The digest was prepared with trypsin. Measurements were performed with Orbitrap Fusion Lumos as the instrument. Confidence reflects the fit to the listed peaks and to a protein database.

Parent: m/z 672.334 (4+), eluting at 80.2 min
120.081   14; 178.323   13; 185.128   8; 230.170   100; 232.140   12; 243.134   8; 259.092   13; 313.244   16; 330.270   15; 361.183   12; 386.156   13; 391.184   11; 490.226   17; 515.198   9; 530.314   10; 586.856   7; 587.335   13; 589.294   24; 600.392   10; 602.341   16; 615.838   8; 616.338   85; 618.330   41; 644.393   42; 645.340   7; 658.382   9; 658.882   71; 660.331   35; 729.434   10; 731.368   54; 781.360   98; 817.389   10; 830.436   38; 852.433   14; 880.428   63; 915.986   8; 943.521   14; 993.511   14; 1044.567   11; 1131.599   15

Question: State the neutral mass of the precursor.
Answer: Multiplying (m/z − 1.00728) by 4 gives a neutral mass of 2685.307 Da.

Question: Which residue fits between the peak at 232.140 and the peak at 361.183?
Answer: The step is 129.043; glutamate (E) has residue mass 129.043 and matches it.

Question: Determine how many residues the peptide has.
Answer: A total of 23 residues.

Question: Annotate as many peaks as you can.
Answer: 232.140 y2+, 361.183 y3+, 490.226 y4+, 589.294 y5+, 660.331 y6+, 731.368 y7+, 830.436 y8+, 943.521 y9+, 1044.567 y10+, 1131.599 y11+, 618.330 b4+, 781.360 b5+, 880.428 b6+, 993.511 b7+, 852.433 a6+, 185.128 internal LA, 259.092 internal EE, 120.081 immonium F, 230.170 cleaved tag

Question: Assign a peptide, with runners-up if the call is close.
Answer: (+229.16)-TASEM(+31.99)VLADDNFSTIVAAVEEGR - 90%

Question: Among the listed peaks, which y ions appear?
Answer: y2, y3, y4, y5, y6, y7, y8, y9, y10 and y11.

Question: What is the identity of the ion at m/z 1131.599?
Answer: The peak at m/z 1131.599 comes from y11+, that is, the last 11 residues (STIVAAVEEGR), charge 1+.